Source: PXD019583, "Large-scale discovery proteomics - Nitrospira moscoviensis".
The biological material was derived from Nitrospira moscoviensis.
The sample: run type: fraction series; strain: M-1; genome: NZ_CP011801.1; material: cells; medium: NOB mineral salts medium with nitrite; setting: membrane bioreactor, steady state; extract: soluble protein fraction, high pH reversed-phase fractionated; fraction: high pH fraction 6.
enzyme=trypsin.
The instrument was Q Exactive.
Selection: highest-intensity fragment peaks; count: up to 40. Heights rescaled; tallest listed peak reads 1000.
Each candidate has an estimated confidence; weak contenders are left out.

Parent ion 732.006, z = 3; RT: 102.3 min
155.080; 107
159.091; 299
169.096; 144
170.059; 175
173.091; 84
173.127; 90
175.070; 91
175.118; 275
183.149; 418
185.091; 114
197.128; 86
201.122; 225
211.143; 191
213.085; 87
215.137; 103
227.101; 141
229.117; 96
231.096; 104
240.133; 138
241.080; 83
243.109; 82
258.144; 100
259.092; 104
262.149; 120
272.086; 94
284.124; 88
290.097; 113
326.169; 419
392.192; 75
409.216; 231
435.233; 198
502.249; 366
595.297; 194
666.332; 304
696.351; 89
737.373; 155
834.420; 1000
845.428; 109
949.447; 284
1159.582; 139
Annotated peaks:
  175.118 y1 +R
  262.149 y2 +S
  409.216 y3 +F
  595.297 y4 +W
  666.332 y5 +A
  737.373 y6 +A
  834.420 y7 +P
  949.447 y8 +D
  1159.582 y10 +PI
  175.070 b2 +SS
  290.097 b3 +D
  392.192 y3-NH3
  272.086 b3-H2O
  169.096 internal PA
  173.127 internal TV-CO
  183.149 internal PI-CO
  185.091 internal DP-CO
  201.122 internal TV
  211.143 internal PI
  213.085 internal DP
  227.101 internal EP
  229.117 internal VE
  231.096 internal EE-CO
  240.133 internal PAA
  241.080 internal EE-H2O
  259.092 internal EE
  284.124 internal DPA
  326.169 internal PID
  159.091 imm(W)
Top candidate: SSDWTTVEEPIDPAAWFSR
Estimated confidence: 0.99
Mods: none; Bonds covered: 11 of 18; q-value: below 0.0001; Observed mass: 2192.996 Da; Residues the ladder does not order: W4-E9, P10-I11